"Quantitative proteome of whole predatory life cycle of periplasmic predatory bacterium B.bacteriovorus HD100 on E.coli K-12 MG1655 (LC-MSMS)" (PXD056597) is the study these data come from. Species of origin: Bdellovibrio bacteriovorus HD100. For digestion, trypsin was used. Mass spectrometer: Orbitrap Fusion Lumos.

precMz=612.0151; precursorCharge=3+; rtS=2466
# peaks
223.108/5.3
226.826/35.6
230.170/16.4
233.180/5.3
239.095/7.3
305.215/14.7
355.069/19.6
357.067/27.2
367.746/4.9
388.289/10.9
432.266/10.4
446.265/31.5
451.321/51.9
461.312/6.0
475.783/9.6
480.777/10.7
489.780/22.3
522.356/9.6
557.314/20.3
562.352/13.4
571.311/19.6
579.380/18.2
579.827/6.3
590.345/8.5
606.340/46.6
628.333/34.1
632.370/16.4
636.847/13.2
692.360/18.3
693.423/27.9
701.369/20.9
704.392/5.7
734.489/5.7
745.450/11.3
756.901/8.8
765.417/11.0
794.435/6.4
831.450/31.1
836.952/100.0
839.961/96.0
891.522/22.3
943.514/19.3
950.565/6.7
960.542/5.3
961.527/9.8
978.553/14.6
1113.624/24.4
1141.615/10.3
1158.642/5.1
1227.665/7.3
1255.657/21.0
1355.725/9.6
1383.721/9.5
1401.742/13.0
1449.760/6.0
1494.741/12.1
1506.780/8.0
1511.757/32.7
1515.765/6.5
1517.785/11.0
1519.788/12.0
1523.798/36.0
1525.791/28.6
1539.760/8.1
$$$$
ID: [TMTpro]-RSTIESYNQK[TMTpro]
Est. probability: 0.99
Other candidates: none in contention
Modified residues: a TMTpro tag on the N-terminus and a TMTpro tag on K10 | Monoisotopic mass: 1833.0242 Da | Mass error: -0.4 ppm | Intensity explained: 43% | Bond coverage: 6 of 9 | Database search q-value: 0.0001 | Protein: Ribonuclease Y 2 (rny2, Q6ML54) | Species: Bdellovibrio bacteriovorus
Peak assignments: 305.215: whole tag; 446.265: b5++; 451.321: y1; 461.312: b1; 480.777: b6-H2O++; 489.780: b6++; 562.352: y2-NH3; 571.311: b7++; 579.380: y2; 606.340: precursor-NH3+++; 628.333: b8++; 632.370: b3-NH3; 692.360: b9++; 693.423: y3; 745.450: b4-NH3; 891.522: b5; 943.514: y5; 950.565: a6; 960.542: b6-H2O; 961.527: b6-NH3; 978.553: b6; 1113.624: a7; 1141.615: b7; 1227.665: a8; 1255.657: b8; 1355.725: y9-H2O; 1383.721: b9